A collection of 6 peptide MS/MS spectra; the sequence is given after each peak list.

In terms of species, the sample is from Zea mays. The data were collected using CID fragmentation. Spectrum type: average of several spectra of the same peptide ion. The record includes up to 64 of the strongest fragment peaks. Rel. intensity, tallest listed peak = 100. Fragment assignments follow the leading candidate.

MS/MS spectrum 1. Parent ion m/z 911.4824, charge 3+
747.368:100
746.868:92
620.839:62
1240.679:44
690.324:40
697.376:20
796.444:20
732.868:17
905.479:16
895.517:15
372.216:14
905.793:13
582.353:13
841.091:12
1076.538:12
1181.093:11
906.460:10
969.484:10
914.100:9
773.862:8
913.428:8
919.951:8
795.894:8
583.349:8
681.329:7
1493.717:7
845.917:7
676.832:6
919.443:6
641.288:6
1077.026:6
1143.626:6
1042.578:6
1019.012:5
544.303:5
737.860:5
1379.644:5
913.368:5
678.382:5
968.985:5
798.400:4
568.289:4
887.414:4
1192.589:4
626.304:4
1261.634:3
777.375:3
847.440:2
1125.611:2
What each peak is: y(4) 372.216; PTFVV internal 544.303; b(11)^2 568.289; y(6) 582.353; y(6) isotope 583.349; y(12)^2 620.839; b(13)-18^2 681.329; b(13)^2 690.324; y(7) 697.376; b(14)-18^2 737.860; b(14)^2 746.868; b(14)^2 isotope 747.368; y(8) 796.444; b(16)^2 845.917; y(9) 895.517; precursor-18^3 905.479; precursor-17^3 905.793; b(17)^2 919.443; b(17)^2 isotope 919.951; b(18)^2 968.985; b(18)^2 isotope 969.484; y(10) 1042.578; y(11)-18 1125.611; y(11) 1143.626; b(22)^2 1181.093; y(12) 1240.679; b(13) 1379.644
Ranking:
1. VLHSGKPDGLMDEIPTFVVDPLPAGK | strong, 90%

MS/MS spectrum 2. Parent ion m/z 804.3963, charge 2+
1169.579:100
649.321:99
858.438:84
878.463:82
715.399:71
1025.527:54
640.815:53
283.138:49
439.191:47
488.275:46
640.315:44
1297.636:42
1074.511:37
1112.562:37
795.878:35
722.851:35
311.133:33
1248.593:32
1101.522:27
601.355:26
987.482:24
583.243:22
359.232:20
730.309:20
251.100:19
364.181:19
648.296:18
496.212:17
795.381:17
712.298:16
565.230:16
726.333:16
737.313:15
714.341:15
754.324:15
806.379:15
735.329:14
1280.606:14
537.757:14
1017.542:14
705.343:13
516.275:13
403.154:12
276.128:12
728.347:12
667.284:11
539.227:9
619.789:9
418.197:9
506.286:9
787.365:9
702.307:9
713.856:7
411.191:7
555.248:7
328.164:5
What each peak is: FQ internal 276.128; a(2) 283.138; b(2) 311.133; y(3) 359.232; b(3) 439.191; y(4) 488.275; b(4) 496.212; a(5) 555.248; b(5)-18 565.230; b(5) 583.243; y(5) 601.355; y(11)-18^2 640.315; y(11)-18^2 isotope 640.815; y(11)^2 649.321; a(6) 702.307; b(6)-18 712.298; y(12)-18^2 713.856; y(12)-17^2 714.341; y(6) 715.399; y(12)^2 722.851; b(6) 730.309; precursor-18^2 795.381; precursor-17^2 795.878; y(7) 878.463; y(8) 1025.527; y(9) 1112.562; y(10) 1169.579; y(11)-17 1280.606; y(11) 1297.636
Ranking:
1. YFQGSFYNLEAIR | very strong, 99%

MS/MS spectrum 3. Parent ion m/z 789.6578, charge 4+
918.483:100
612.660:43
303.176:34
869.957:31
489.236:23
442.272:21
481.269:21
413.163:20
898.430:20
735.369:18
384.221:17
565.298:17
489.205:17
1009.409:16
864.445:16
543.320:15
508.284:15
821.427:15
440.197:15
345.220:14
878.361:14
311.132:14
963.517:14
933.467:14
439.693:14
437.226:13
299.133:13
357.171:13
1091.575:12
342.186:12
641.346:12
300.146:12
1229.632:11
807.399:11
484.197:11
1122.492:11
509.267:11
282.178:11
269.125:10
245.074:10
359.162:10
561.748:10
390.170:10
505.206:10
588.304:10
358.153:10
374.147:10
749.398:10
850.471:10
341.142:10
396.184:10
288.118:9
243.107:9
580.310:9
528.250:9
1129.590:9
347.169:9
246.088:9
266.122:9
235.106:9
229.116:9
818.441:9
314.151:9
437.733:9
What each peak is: PGSG internal 299.133; y(3) 345.220; AFQ internal 347.169; NLE internal 357.171; QNM internal 374.147; FQN internal 390.170; PPGSG internal 396.184; b(5) 489.205; y(4) 508.284; PPGSGI internal 509.267; y(16)^3 580.310; y(17)^3 612.660; y(15)^2 821.427; y(7) 864.445; y(16)^2 869.957; y(17)^2 918.483; y(8) 963.517; b(9) 1009.409; y(9) 1091.575; b(10) 1122.492
Ranking:
1. WGSSAFQNMLVVPPGSGIVHQVNLEYLGR | strong, 90%

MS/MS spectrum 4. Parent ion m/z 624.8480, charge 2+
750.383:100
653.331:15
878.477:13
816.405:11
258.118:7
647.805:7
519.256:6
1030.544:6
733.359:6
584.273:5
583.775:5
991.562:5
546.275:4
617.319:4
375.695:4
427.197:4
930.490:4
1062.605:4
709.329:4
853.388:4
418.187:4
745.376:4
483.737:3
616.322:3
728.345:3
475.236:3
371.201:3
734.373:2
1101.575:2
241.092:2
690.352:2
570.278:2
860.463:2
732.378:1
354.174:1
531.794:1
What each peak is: b(2) 258.118; b(3) 371.201; y(6)^2 375.695; y(9)^2 531.794; precursor-17^2 616.322; y(5) 653.331; y(6)-18 732.378; y(6)-17 733.359; y(6)-17 isotope 734.373; y(6) 750.383; y(7)-18 860.463; y(7) 878.477; y(8) 991.562; y(9) 1062.605
Ranking:
1. WALKPPSFFR | very strong, 99%

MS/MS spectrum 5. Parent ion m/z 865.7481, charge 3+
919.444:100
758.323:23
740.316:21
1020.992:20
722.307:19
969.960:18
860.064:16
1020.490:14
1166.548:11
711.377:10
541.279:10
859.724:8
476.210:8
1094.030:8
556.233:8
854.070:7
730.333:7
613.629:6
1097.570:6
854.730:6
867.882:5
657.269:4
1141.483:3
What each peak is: y(4) 541.279; b(5) 556.233; b(6) 657.269; y(6) 711.377; a(7) 730.333; b(7)-18 740.316; b(7) 758.323; precursor-18^3 859.724; precursor-17^3 860.064; y(16)^2 919.444; y(17)^2 969.960; y(18)^2 1020.490; y(18)^2 isotope 1020.992; y(19)^2 1094.030; y(9) 1097.570
Ranking:
1. YTGSFTTPPC(cam)TEGVTWVVAHQTR | strong, 90%

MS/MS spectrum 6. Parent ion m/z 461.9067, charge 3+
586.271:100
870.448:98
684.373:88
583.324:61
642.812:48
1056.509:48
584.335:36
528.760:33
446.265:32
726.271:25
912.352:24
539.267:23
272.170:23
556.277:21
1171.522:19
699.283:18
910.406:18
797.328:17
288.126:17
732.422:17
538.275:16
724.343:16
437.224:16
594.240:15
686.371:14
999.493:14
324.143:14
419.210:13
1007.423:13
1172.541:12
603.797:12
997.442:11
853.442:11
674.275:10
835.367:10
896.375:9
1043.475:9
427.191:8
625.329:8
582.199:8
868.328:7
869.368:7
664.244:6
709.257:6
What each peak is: WT internal 288.126; HW internal 324.143; HWL internal 437.224; y(3) 446.265; y(8)^2 528.760; THWL internal 538.275; y(4) 583.324; y(4) isotope 584.335; y(9)^2 586.271; y(10)^2 642.812; y(5) 684.373; y(6) 870.448; y(7) 999.493; y(8) 1056.509; y(9) 1171.522; y(9) isotope 1172.541
Ranking:
1. VLDGEWTHWLK | very strong, 99%